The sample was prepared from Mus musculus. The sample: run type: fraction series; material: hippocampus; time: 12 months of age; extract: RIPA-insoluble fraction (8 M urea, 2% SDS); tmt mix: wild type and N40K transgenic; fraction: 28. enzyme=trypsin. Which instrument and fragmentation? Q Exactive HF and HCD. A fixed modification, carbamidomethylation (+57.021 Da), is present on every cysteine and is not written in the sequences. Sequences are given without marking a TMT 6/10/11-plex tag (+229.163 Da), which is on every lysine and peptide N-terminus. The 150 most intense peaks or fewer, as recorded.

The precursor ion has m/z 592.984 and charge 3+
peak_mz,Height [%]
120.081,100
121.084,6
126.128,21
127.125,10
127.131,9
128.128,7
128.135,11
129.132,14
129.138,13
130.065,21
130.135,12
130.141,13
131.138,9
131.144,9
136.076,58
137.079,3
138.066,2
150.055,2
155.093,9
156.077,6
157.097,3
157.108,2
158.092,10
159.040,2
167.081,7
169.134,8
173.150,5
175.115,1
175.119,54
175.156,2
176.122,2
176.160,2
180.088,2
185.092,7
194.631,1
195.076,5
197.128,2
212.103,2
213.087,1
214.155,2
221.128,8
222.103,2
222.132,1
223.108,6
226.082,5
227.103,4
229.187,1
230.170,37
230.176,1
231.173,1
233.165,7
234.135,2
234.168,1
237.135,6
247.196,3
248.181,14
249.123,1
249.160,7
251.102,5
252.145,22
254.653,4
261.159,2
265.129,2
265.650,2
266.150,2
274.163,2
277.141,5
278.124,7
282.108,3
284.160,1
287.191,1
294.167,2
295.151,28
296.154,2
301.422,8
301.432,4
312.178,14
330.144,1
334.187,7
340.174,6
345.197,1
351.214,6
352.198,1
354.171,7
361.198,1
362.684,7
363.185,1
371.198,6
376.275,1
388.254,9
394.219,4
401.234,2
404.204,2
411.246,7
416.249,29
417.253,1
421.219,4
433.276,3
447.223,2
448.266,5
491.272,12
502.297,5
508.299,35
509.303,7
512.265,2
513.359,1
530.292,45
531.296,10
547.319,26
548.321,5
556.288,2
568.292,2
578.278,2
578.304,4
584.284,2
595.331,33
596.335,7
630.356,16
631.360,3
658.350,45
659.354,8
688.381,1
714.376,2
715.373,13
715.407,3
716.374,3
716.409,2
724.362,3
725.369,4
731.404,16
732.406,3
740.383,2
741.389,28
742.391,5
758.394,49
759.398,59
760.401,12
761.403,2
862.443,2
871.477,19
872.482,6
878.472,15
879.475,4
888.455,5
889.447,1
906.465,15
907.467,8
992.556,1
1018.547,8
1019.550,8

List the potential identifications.
WNQTFIYSPVHR - 0.99

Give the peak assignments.
imm(F) 120.081, b4 759.398, imm(Y) 136.076, y1 175.119, y6 758.394, b2 530.292, b3 658.350, intact tag 230.170, y4 508.299, y5 595.331, b1 416.249, b4-H2O 741.389, y2-NH3 295.151, reporter ion 126.128, y7 871.477, a4 731.404, a3 630.356, b5 906.465, a5 878.472, reporter ion 129.132, y2 312.178, reporter ion 130.141, reporter ion 129.138, b4 isotope 760.401, y4-NH3 491.272, reporter ion 130.135, reporter ion 128.135, b2 isotope 531.296, y1-NH3 158.092, reporter ion 127.125, reporter ion 127.131, a1 388.254, reporter ion 131.144, reporter ion 131.138, internal TF-CO 221.128, internal PV-CO 169.134, y8 1018.547, y8 isotope 1019.550, b3 isotope 659.354, b5 isotope 907.467, internal FI-CO 233.165, internal SP-H2O 167.081, internal PVH 334.187, reporter ion 128.128, y5 isotope 596.335, y4 isotope 509.303, internal SP 185.092, y3 411.246, imm(F) isotope 121.084, y7 isotope 872.482, internal YS-CO 223.108, internal VH 237.135, a2 502.297, internal YS 251.102, b4-H2O isotope 742.391, b5-H2O 888.455, y4++ 254.653, y5-NH3 578.304, y3-NH3 394.219, internal SPVH 421.219, a5 isotope 879.475, imm(Y) isotope 137.079, a3 isotope 631.360, a4 isotope 732.406, internal SP-CO 157.097, internal YSPV 447.223, internal FI 261.159, y1-H2O 157.108, y6-H2O 740.383, y2-NH3 isotope 296.154, internal SPV-H2O 266.150, y2-H2O 294.167, b4 2nd isotope 761.403, y1 isotope 176.122, internal PV 197.128, b1 isotope 417.253, intact tag isotope 231.173, b5-NH3 889.447, internal TF-CO isotope 222.132, internal FI-CO isotope 234.168, internal SPV 284.160, internal TF 249.123

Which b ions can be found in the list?
b1, b2, b3, b4 and b5.

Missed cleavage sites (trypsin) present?
Zero.